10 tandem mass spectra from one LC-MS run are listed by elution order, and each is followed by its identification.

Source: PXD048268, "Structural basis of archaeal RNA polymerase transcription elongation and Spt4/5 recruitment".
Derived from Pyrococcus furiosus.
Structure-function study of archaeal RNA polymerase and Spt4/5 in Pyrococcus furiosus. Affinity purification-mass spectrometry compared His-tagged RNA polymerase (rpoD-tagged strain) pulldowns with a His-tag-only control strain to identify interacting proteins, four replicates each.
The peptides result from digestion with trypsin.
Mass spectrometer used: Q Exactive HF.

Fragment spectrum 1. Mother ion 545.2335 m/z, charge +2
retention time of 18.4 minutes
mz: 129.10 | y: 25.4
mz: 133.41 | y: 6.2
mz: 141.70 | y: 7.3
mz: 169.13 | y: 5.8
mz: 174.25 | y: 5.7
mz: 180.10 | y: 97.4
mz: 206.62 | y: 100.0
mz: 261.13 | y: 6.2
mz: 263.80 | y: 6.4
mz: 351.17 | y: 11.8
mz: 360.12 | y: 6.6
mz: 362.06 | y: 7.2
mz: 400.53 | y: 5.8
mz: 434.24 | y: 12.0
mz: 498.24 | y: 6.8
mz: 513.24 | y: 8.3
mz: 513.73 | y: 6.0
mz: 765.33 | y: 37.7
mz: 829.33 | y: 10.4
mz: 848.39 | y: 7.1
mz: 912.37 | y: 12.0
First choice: IM[Oxidation]SEDFGM[Oxidation]K - 0.90
Molecular formula: C45H72N10O17S2
Mass error: +0.6 ppm
Ions assigned:
mz,ion
129.10,y1-H2O
261.13,b2
351.17,y3
434.24,y4-CH4SO
498.24,y4
513.24,precursor-CH4SO^2
829.33,y7

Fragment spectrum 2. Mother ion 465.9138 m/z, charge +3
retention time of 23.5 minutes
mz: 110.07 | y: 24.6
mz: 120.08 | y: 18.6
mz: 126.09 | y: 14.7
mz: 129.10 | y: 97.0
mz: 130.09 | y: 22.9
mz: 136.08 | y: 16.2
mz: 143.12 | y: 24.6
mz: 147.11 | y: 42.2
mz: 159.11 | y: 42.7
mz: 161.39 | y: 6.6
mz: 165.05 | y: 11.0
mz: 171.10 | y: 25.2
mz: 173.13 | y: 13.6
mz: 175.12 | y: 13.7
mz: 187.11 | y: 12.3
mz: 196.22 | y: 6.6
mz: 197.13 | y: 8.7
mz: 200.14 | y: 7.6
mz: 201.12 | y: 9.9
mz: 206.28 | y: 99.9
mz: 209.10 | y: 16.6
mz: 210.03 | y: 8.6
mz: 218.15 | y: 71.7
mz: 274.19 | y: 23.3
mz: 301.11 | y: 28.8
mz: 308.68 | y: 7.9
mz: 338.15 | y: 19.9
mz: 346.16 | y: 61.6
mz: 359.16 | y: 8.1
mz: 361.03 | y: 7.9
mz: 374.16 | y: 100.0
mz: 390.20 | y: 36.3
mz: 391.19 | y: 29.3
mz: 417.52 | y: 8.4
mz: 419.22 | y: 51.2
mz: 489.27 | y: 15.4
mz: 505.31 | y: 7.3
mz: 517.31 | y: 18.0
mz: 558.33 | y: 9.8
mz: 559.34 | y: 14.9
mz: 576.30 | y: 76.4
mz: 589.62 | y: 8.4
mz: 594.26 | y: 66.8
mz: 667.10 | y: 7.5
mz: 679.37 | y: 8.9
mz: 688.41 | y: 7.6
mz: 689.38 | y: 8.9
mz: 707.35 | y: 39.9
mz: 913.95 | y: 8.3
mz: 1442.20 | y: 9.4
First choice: AHEQAGLISVGDAK - 0.99
Molecular formula: C59H98N18O21
Mass error: +3.0 ppm
Ions assigned:
mz,ion
110.07,immonium H
130.09,y1-NH3
147.11,y1
200.14,y2-H2O
201.12,y2-NH3
209.10,b2
218.15,y2
338.15,b3
359.16,internal SVGD
390.20,y4
489.27,y5
576.30,y6
594.26,b6
689.38,y7
707.35,b7

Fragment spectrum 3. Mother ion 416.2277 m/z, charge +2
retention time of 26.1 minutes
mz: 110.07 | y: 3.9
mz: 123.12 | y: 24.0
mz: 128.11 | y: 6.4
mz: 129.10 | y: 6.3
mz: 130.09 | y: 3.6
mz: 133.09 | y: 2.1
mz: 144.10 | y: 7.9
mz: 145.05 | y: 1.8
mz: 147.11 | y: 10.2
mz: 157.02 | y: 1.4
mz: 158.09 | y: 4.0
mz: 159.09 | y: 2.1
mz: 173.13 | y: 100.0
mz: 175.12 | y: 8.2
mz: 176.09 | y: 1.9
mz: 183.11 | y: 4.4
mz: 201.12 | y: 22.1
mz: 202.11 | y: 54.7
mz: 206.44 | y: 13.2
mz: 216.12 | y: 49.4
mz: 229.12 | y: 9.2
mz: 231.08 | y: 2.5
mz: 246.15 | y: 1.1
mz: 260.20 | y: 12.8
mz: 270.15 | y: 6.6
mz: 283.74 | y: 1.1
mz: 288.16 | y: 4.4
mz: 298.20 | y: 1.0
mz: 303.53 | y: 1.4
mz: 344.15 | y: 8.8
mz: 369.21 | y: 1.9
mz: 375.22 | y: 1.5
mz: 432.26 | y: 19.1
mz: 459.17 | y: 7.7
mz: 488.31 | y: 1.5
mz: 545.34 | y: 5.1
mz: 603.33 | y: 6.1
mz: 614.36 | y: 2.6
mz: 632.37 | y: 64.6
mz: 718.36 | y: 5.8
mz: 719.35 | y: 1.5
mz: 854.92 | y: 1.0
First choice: LDDLDLK - 0.90
Molecular formula: C36H62N8O14
Mass error: +2.8 ppm
Ions assigned:
mz,ion
129.10,y1-H2O
130.09,y1-NH3
147.11,y1
201.12,a2
260.20,y2
344.15,b3
375.22,y3
488.31,y4
603.33,y5
718.36,y6

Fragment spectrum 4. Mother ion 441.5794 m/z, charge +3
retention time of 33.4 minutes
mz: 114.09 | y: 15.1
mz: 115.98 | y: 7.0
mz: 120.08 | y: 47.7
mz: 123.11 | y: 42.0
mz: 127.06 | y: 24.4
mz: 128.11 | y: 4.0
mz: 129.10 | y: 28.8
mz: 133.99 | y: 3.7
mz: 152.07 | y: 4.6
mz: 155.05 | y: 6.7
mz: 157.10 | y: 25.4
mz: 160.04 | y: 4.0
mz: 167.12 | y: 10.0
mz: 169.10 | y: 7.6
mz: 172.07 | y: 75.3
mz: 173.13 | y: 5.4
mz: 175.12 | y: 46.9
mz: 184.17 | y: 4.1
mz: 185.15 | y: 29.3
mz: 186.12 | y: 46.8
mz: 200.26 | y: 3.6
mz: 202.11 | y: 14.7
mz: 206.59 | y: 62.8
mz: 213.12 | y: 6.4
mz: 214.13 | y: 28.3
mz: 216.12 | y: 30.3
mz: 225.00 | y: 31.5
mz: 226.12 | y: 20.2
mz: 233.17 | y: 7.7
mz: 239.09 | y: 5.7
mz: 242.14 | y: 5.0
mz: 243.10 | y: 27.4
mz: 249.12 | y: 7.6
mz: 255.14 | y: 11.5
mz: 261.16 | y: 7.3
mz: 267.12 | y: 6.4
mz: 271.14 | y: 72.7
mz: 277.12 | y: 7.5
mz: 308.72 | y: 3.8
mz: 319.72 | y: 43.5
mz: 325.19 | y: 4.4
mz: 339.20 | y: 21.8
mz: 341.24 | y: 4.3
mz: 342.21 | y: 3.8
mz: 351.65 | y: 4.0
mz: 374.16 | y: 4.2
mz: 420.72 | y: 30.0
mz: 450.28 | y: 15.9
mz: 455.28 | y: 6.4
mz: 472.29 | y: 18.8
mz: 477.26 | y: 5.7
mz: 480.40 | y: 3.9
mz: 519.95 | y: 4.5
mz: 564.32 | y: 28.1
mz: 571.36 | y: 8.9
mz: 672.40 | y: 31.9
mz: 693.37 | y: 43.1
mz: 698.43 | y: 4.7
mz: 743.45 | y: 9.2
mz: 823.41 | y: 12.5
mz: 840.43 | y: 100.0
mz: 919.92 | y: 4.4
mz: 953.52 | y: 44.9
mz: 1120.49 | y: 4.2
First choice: VGNVIFENFKR - 0.99
Molecular formula: C61H95N17O16
Mass error: +1.6 ppm
Ions assigned:
mz,ion
120.08,immonium F
129.10,a2
157.10,b2
175.12,y1
271.14,b3
420.72,y6^2
450.28,y3
477.26,y7^2
564.32,y4
693.37,y5
823.41,y6-NH3
840.43,y6
953.52,y7

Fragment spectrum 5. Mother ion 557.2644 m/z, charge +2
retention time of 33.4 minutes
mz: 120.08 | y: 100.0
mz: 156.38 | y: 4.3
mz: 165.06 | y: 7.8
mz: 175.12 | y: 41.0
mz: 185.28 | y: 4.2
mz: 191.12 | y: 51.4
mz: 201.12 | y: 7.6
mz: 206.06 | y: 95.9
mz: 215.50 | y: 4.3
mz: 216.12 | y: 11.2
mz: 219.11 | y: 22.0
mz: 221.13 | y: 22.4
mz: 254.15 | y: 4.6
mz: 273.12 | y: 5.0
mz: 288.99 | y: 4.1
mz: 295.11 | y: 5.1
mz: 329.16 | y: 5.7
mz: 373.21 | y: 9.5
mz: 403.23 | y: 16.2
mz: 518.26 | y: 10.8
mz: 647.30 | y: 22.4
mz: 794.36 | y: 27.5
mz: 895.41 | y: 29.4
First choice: FATFEDLDR - 0.99
Molecular formula: C50H72N12O17
Mass error: +0.4 ppm
Ions assigned:
mz,ion
120.08,immonium F
175.12,y1
191.12,a2
219.11,b2
273.12,y2-NH3
403.23,y3
518.26,y4
647.30,y5
794.36,y6
895.41,y7

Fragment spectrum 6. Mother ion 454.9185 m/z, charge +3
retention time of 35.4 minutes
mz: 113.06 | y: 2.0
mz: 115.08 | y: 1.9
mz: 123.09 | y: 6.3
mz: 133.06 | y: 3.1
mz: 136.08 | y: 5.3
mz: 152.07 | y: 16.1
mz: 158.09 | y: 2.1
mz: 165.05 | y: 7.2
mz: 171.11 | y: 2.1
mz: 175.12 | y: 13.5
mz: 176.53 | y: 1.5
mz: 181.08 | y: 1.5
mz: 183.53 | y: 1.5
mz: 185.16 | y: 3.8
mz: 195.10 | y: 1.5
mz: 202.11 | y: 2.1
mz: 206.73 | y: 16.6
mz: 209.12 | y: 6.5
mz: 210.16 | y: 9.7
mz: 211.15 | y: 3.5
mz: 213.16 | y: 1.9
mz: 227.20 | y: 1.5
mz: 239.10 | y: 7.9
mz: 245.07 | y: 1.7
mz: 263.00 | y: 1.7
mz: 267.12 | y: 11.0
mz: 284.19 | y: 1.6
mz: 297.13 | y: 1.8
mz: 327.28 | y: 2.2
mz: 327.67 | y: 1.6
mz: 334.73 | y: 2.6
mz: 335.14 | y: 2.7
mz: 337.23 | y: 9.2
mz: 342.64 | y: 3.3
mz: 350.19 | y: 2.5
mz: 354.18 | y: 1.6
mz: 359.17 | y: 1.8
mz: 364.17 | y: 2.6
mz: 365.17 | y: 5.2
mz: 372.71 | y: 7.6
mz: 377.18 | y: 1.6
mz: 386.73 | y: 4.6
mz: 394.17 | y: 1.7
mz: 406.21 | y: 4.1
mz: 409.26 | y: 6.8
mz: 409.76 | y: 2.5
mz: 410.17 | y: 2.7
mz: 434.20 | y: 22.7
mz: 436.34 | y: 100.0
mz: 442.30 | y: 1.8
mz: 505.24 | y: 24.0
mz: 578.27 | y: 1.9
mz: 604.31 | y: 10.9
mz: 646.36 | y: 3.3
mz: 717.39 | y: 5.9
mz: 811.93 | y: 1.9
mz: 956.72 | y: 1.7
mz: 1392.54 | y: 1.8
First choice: IGGYGVVLVAGSDR - 0.99
Molecular formula: C60H99N17O19
Mass error: +2.5 ppm
Ions assigned:
mz,ion
136.08,immonium Y
158.09,y1-NH3
171.11,b2
175.12,y1
335.14,internal GGYG
359.17,y3-H2O
377.18,y3
434.20,y4
505.24,y5
604.31,y6
646.36,b7
717.39,y7

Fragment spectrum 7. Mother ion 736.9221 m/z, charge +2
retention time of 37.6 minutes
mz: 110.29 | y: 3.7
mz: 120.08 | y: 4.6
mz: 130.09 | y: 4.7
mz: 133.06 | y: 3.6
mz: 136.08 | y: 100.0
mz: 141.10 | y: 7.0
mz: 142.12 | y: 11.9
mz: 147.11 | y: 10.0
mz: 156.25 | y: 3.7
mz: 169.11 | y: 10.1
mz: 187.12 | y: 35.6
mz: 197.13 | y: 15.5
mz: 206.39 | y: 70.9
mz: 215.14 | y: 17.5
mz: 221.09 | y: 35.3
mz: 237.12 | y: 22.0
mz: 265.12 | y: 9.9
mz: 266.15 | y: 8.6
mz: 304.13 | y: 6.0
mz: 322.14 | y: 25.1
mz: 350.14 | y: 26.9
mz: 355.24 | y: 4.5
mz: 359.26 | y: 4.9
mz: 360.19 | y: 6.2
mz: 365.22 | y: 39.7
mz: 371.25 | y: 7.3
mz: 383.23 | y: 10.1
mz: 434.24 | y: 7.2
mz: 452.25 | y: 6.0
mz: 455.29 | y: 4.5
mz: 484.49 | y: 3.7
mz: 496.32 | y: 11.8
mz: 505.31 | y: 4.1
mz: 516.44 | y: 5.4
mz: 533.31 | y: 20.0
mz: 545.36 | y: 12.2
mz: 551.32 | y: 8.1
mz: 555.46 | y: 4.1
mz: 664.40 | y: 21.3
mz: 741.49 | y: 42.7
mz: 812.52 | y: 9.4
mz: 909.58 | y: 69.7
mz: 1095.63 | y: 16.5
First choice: LTYGEPAPVSVIVK - 0.99
Molecular formula: C69H113N15O20
Mass error: +0.7 ppm
Ions assigned:
mz,ion
130.09,y1-NH3
136.08,immonium Y
147.11,y1
197.13,b2-H2O
215.14,b2
221.09,internal YG
237.12,internal TY-CO
265.12,internal TY
266.15,internal PAP
304.13,internal TYG-H2O
322.14,internal TYG
350.14,internal YGE
359.26,y3
360.19,b3-H2O
365.22,internal PAPV
371.25,y7^2
452.25,internal PAPVS
455.29,y9^2
545.36,y5
741.49,y7
812.52,y8
909.58,y9
1095.63,y11

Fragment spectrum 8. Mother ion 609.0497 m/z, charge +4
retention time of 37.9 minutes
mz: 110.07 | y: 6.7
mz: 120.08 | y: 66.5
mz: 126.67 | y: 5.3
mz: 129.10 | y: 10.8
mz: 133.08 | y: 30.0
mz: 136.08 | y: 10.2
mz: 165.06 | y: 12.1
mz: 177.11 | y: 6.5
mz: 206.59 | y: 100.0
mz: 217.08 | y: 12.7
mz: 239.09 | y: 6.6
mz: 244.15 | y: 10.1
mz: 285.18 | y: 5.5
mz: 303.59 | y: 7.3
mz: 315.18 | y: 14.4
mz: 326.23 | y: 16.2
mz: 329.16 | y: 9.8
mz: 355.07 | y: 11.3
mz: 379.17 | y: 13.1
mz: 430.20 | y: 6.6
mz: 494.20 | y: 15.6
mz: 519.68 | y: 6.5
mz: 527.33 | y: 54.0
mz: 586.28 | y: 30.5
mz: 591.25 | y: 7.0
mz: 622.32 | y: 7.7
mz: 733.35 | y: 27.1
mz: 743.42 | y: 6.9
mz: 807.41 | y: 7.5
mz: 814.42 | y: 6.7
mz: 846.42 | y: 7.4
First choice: KGEDGVFLSEELNHASIIDGM[Oxidation]R - 0.90
Molecular formula: C103H165N29O37S
Mass error: +2.3 ppm
Ions assigned:
mz,ion
110.07,immonium H
120.08,immonium F
239.09,y4-NH3^2
315.18,y3-CH4SO
379.17,y3
430.20,b4
494.20,y4
586.28,b6
733.35,b7
807.41,y7
846.42,b8

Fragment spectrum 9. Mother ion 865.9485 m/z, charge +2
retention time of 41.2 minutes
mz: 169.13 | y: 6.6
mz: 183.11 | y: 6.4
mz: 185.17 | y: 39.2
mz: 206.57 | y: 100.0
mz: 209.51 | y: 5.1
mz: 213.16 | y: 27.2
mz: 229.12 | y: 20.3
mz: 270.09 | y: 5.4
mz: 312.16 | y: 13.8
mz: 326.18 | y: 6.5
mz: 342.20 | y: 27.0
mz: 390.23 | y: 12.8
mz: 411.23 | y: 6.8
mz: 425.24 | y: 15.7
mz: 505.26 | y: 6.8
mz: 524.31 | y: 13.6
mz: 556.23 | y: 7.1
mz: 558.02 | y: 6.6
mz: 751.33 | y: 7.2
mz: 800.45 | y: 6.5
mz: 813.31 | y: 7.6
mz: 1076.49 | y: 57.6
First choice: IVEVTIPVEMDDGSVK - 0.90
Molecular formula: C75H127N17O27S
Mass error: +0.9 ppm
Ions assigned:
mz,ion
185.17,a2
213.16,b2
229.12,internal VE
342.20,b3
390.23,y4
505.26,y5
524.31,b5-H2O
751.33,y7
1076.49,y10

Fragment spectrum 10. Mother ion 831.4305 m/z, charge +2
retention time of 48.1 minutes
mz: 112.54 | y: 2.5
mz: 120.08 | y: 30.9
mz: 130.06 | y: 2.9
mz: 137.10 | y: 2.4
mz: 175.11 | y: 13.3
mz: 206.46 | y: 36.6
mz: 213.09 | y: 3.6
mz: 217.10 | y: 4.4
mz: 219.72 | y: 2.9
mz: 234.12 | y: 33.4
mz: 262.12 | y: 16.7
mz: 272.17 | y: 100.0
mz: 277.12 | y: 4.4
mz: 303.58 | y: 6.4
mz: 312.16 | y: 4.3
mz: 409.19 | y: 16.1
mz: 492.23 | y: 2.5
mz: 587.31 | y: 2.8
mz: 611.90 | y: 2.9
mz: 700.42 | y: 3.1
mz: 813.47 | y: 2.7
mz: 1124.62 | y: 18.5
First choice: NFFEPDVLIVTDPR - 0.90
Molecular formula: C77H116N18O23
Mass error: +0.2 ppm
Ions assigned:
mz,ion
120.08,immonium F
213.09,internal PD
234.12,a2
262.12,b2
272.17,y2
277.12,internal FE
312.16,internal PDV
409.19,b3
587.31,y5
813.47,y7
1124.62,y10